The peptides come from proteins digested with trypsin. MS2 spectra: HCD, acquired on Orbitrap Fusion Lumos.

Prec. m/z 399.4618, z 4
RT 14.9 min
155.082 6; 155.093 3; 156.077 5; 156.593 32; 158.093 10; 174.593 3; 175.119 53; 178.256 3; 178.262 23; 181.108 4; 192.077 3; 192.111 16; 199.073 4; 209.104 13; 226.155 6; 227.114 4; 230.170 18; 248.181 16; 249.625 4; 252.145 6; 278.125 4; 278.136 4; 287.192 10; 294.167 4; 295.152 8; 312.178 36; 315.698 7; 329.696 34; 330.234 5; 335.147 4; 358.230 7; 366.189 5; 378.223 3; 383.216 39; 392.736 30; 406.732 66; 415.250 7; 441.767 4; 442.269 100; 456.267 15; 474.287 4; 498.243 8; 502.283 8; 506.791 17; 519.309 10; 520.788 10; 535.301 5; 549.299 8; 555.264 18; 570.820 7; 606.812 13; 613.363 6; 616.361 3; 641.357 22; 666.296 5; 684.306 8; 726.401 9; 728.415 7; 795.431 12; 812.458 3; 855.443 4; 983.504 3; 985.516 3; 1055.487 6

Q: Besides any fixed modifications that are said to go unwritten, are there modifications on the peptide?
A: Yes, the peptide bears a TMT 6/10/11-plex tag on the N-terminus.

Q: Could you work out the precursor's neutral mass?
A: Multiplying (m/z − 1.00728) by 4 gives a neutral mass of 1593.818 Da.

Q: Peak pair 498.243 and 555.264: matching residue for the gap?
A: Gap 57.021: glycine (G), residue mass 57.021.

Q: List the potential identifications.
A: (+229.16)-GAGSRPGVEGDAHR
Match confidence: very high

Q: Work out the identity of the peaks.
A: internal PG = 155.082; y2++ = 156.593; y1-NH3 = 158.093; y1 = 175.119; internal AH-CO = 181.108; y3++ = 192.111; internal AH = 209.104; cleaved tag = 230.170; y4++ = 249.625; y5++ = 278.136; b1 = 287.192; y2-H2O = 294.167; y2-NH3 = 295.152; y2 = 312.178; b5++ = 329.696; a2 = 330.234; b2 = 358.230; y3-NH3 = 366.189; b6++ = 378.223; y3 = 383.216; b7++ = 406.732; b3 = 415.250; b8++ = 456.267; a4 = 474.287; y4 = 498.243; b4 = 502.283; b9++ = 520.788; b10++ = 549.299; y5 = 555.264; b11++ = 606.812; b5-NH3 = 641.357; y6-H2O = 666.296; y6 = 684.306; b7-NH3 = 795.431; b7 = 812.458

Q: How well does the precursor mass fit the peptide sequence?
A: Theory gives m/z 399.4616; the error is then +0.4 ppm.